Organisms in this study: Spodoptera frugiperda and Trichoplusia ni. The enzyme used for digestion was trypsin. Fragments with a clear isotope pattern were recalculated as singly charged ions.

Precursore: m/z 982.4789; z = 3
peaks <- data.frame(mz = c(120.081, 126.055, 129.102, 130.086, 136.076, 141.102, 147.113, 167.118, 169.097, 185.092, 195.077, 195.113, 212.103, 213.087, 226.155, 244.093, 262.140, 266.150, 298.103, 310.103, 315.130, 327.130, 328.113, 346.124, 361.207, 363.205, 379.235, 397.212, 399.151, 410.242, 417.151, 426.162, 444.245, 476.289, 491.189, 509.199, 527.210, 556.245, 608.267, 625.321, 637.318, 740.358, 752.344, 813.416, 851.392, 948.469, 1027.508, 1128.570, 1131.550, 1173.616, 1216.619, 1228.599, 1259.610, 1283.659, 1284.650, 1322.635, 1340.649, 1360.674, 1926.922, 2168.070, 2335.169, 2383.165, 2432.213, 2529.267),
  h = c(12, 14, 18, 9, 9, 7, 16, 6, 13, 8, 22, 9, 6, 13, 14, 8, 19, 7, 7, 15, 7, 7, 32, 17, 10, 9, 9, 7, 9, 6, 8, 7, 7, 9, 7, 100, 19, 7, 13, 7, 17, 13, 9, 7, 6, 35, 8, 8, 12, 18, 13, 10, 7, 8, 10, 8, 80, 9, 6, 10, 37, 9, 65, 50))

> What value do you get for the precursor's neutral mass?
2944.415 Da, which is the difference m/z − 1.00728 multiplied by 3.

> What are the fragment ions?
120.081  Imm-F
129.102  y1-H2O
130.086  y1-NH3
136.076  Imm-Y
141.102  internal-AP-CO
147.113  y1
167.118  internal-PP-CO
169.097  internal-AP
195.113  internal-PP
213.087  b2-H2O
226.155  internal-PK
244.093  internal-QD
262.140  y2
266.150  internal-APP
328.113  b3-H2O
346.124  b3
361.207  y3
363.205  internal-APPP
379.235  internal-PPAI
399.151  b4-H2O
410.242  internal-PAIQ
476.289  internal-PPPAI
637.318  y5
752.344  y6
948.469  y8
1027.508  y17++
1173.616  y10
1216.619  y21++
1228.599  b22++
1283.659  y11-H2O
1284.650  y11-NH3
2335.169  y20
2432.213  y21
2529.267  y22

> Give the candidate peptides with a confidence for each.
ETDAPPPAIQAYFQDQPKPVDFEVDK
ID confidence: almost certain, 99%

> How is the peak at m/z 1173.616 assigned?
It is y10 at m/z 1173.616: the last 10 residues (PKPVDFEVDK), charge 1+.

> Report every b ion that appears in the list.
b3 and b22.

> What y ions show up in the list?
y1, y2, y3, y5, y6, y8, y10, y17, y20, y21 and y22.

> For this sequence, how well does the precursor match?
Error in ppm: +0.6 (calculated m/z 982.4783).